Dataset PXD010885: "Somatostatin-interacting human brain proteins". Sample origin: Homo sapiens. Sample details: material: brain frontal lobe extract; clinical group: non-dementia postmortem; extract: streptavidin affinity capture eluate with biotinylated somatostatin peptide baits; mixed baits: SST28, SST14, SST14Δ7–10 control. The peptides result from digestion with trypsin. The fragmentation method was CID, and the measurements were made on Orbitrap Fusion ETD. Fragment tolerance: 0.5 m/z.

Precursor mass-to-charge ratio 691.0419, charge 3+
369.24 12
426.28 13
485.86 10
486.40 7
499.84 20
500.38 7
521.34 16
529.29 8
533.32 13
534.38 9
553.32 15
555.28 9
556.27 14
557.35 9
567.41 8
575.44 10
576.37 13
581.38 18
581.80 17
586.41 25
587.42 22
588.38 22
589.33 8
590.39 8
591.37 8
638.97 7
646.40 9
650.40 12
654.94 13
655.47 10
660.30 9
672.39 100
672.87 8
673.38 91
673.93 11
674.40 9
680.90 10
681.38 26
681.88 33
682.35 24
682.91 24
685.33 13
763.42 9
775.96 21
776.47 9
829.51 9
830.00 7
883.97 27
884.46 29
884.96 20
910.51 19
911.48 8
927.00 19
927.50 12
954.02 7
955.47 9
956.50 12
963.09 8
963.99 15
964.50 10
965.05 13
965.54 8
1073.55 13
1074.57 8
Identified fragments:
* 521.34 = y(4)
* 650.40 = y(5) +E
* 763.42 = y(6) +L
* 910.51 = y(7) +F
* 1073.55 = y(8) +Y
* 369.24 = b(1)²⁺ +(itraq8)-K(itraq8)
* 426.28 = b(2)²⁺ +N
* 499.84 = b(3)²⁺ +F
* 581.38 = b(4)²⁺ +Y
* 654.94 = b(5)²⁺ +F
* 775.96 = b(7)²⁺ +LE
* 685.33 = p-H2O³⁺
* 911.48 = y(7) 13C
* 1074.57 = y(8) 13C
Candidate: (itraq8)-K(itraq8)NFYFLEMNTR
Probability: 0.90
Formula: C81[13C]14H147N23[15N]2O24S
Mass error: -6.9 ppm
Share of listed intensity explained: 19%
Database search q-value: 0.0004
Protein: Propionyl-CoA carboxylase alpha chain, mitochondrial (PCCA, P05165)
Location: 343-353
Protein's organism: Homo sapiens
Measured neutral mass: 2070.104 Da